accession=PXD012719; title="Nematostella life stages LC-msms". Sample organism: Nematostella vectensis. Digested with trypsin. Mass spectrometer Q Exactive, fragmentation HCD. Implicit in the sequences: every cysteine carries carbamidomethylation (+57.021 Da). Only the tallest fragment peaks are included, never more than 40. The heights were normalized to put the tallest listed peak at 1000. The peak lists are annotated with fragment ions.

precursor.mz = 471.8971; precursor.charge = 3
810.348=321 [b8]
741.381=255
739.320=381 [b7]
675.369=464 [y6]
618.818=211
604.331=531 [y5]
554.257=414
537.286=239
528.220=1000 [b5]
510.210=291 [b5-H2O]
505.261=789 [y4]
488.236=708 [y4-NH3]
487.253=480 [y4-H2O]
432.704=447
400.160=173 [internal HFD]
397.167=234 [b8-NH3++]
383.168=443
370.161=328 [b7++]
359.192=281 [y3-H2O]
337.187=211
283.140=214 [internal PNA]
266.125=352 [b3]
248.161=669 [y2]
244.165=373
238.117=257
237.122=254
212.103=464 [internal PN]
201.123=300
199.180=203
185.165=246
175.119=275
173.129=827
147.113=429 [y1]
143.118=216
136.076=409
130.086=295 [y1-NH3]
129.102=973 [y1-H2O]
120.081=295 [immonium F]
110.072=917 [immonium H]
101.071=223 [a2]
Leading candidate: AGHFDPNAVQETK 99%
Modified residues: none
Mass error: +0.7 ppm
Bond coverage: 7 of 12
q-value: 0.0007
Protein match: Spectrin beta chain (NEMVEDRAFT_v1g165235, A7S1C0)
Residues: 1429-1441
Observed mass: 1412.669 Da
Cleavage: one end was not made by the enzyme
Stretches of unproven order: A1-H3, F4-D5, P6-N7, Q10-E11